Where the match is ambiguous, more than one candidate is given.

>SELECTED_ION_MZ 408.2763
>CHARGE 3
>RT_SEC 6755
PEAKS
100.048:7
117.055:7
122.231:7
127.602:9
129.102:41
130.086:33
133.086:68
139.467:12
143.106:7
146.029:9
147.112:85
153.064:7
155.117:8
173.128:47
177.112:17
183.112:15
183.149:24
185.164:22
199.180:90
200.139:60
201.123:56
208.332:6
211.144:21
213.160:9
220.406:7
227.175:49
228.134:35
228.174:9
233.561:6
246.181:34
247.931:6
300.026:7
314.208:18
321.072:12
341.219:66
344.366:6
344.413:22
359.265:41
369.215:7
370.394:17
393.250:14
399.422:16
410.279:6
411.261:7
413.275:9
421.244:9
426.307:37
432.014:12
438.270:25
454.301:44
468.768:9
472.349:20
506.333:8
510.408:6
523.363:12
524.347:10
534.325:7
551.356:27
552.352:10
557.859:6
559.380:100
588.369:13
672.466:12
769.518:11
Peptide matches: {"LLNLPLSILVK": "99%"}
Error: +0.8 ppm
Matched intensity: 74%
Peak assignments: 129.102 y1-H2O+ | 130.086 y1-NH3+ | 147.112 y1+ | 173.128 int LS-CO | 183.112 int LS-H2O | 183.149 int LP-CO | 185.164 int LV-CO | 199.180 a2+ | 200.139 int LN-CO | 201.123 int LS | 211.144 int LP | 213.160 int LV | 227.175 b2+ | 228.134 int LN | 246.181 y2+ | 314.208 int LSI | 341.219 b3+ | 359.265 y3+ | 411.261 int LPLS | 413.275 int SILV | 426.307 a4+ | 438.270 int LNLP | 454.301 b4+ | 472.349 y4+ | 523.363 a5+ | 524.347 int PLSIL | 534.325 b5-NH3+ | 551.356 b5+ | 559.380 y5+ | 672.466 y6+ | 769.518 y7+

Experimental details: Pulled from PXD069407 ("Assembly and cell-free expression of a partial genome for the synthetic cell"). Recorded for this sample: material: cell-free expression reaction (PURE system); time: 16 h at 37 °C; extract: tryptic digest. The peptides result from digestion with trypsin. MS used: Q Exactive.